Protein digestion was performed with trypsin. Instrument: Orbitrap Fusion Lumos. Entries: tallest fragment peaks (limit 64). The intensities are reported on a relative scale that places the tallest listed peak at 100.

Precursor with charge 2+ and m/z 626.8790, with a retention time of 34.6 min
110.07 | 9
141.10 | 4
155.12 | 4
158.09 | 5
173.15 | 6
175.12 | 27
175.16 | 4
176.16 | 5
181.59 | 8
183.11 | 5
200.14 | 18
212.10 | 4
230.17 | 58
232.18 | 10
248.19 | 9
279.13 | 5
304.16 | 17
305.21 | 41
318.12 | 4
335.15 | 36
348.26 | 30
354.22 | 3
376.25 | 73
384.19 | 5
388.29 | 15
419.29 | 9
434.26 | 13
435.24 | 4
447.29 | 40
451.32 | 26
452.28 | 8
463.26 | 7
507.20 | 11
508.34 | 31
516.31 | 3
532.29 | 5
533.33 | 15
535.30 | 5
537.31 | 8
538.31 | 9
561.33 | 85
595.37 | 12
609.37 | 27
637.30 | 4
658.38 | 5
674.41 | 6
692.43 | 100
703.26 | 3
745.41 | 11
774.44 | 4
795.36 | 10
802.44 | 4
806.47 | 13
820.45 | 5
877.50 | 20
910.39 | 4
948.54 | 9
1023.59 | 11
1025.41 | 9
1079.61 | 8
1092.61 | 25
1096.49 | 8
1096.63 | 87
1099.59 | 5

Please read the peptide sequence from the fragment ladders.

Given a precursor m/z of 626.8790 and a charge of 2+, the neutral mass equals 1251.743 Da.

y fragments, read from the C-terminus, starting with one water and one proton (19.018):
y1 451.32: +432.30 = K(+304.21)
y2 508.34: +57.02 = G
y3 595.37: +87.03 = S
y4 692.43: +97.06 = P
y5 806.47: +114.04 = N
y6 877.50: +71.03 = A
MH+ exceeds the last y ion by 375.25, corresponding to A with the terminal +304.21

The b ions, taken from the N-terminus, build up from a proton (1.007):
b1 376.25: +375.24 = A with the terminal +304.21
b2 447.29: +71.04 = A
b3 561.33: +114.04 = N
b4 658.38: +97.05 = P
b5 745.41: +87.03 = S
b6 802.44: +57.03 = G
From the last b ion to the whole peptide (MH+ - H2O): 432.30 = K(+304.21)

Peptide match [TMTpro]-AANPSGK[TMTpro]; calc. mass 1251.743 Da.

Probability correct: 99%
Fragment annotation: y1 (451.32), y2 (508.34), y3 (595.37), y4 (692.43), y5 (806.47), y6 (877.50), b1 (376.25), b2 (447.29), b3 (561.33), b4 (658.38), b5 (745.41), b6 (802.44), y4-H2O (674.41), a1 (348.26), a2 (419.29), a3 (533.33), a6 (774.44), int NP (212.10), whole tag (305.21)